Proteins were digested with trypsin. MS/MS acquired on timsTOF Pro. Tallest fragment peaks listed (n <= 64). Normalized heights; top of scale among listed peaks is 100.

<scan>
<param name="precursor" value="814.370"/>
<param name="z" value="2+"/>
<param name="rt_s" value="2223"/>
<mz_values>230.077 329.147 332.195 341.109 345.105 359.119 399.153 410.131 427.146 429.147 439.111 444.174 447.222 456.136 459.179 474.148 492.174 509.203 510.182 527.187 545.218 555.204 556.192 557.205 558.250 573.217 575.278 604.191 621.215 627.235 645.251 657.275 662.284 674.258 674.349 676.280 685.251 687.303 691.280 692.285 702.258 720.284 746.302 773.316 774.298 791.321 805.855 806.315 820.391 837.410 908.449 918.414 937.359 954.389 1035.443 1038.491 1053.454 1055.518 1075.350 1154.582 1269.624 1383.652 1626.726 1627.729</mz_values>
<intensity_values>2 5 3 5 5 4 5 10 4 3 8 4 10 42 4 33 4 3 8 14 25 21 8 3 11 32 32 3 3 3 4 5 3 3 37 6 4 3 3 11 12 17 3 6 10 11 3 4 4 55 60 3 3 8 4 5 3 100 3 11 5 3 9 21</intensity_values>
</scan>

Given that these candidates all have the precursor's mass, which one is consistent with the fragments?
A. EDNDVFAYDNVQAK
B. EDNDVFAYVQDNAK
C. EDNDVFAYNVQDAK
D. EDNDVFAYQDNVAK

Selected: B, EDNDVFAYVQDNAK. Matched ions (b and y): 13 for A, 17 for B, 13 for C and 13 for D.

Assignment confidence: 99%
Peak assignments: 332.195 (y3), 447.222 (y4), 575.278 (y5), 674.349 (y6), 837.410 (y7), 908.449 (y8), 1055.518 (y9), 1154.582 (y10), 1269.624 (y11), 1383.652 (y12), 359.119 (b3), 474.148 (b4), 573.217 (b5), 720.284 (b6), 791.321 (b7), 954.389 (b8), 1053.454 (b9), 558.250 (y5-NH3), 820.391 (y7-NH3), 1038.491 (y9-NH3), 341.109 (b3-H2O), 456.136 (b4-H2O), 555.204 (b5-H2O), 556.192 (b5-NH3), 773.316 (b7-H2O), 774.298 (b7-NH3), 937.359 (b8-NH3), 1035.443 (b9-H2O), 545.218 (a5), 692.285 (a6), 805.855 (precursor-NH3++), 1627.729 (precursor), 230.077 (internal-DN), 329.147 (internal-NDV), 345.105 (internal-DND), 444.174 (internal-DNDV)